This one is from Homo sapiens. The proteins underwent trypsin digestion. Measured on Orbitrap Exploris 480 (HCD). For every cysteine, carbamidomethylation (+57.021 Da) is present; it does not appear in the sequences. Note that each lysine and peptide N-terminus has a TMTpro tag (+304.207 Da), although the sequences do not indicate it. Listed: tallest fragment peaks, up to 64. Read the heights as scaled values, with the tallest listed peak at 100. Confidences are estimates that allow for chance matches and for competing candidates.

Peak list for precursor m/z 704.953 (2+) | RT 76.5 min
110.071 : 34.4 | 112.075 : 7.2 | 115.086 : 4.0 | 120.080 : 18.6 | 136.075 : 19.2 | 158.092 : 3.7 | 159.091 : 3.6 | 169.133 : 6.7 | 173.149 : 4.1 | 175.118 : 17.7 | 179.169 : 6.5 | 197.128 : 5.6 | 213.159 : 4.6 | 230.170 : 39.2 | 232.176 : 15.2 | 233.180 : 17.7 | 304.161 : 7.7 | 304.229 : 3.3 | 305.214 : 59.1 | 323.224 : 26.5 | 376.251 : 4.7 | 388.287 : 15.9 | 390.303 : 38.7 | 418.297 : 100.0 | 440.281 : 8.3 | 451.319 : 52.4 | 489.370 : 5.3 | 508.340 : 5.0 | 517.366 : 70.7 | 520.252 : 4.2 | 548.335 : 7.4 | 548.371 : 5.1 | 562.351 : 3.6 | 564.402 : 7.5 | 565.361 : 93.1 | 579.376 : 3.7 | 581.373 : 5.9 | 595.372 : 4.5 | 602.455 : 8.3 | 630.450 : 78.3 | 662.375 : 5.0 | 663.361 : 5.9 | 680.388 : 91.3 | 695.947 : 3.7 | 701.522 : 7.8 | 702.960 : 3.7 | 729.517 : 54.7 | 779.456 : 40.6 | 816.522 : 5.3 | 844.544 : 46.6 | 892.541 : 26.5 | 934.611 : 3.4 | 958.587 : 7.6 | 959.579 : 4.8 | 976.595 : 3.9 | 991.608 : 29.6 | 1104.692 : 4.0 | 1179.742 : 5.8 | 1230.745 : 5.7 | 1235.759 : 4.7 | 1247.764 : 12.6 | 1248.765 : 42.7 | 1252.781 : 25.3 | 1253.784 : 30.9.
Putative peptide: IVLVDNK (0.99)
Calculated monoisotopic mass: 1407.8946 Da
Intensity explained: 64%
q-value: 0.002
Protein: Immunoglobulin J chain (JCHAIN, P01591)
Protein positions: 28-34
Species: Homo sapiens
Neutral mass: 1407.891 Da
Stretches of unproven order: none
Interpreted peaks:
- 213.159: int VL
- 305.214: tag ion
- 390.303: a1+
- 418.297: b1+
- 451.319: y1+
- 489.370: a2+
- 517.366: b2+
- 548.335: y2-NH3+
- 565.361: y2+
- 602.455: a3+
- 630.450: b3+
- 662.375: y3-H2O+
- 663.361: y3-NH3+
- 680.388: y3+
- 695.947: precursor-H2O++
- 701.522: a4+
- 729.517: b4+
- 779.456: y4+
- 844.544: b5+
- 892.541: y5+
- 958.587: b6+
- 991.608: y6+